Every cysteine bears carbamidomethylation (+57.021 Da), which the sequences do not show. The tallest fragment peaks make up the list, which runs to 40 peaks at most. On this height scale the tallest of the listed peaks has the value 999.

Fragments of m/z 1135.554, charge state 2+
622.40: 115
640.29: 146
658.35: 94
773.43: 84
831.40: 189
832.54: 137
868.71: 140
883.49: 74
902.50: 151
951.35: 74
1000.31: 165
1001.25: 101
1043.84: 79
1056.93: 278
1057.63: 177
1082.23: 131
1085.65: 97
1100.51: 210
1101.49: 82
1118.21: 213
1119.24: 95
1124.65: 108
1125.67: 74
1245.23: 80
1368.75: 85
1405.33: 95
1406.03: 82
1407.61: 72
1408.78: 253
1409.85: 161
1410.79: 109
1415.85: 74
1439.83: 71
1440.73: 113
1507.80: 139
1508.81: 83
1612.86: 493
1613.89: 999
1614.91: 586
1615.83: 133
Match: ASPSTTIPTPMAAAAAPTPSMNGK
Estimated confidence: toss-up, 60%
Not ruled out: none found
Observed mass: 2269.093 Da
Assignments: 640.29 b7-H2O+, 658.35 b7+, 831.40 y8+, 902.50 y9+, 1368.75 b15+, 1439.83 b16+, 1612.86 y17+

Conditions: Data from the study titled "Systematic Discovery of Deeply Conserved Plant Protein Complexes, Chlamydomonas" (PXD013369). Sample source (organism): Chlamydomonas reinhardtii. Digestion was done with trypsin. Fragment tolerance: 0.5 m/z.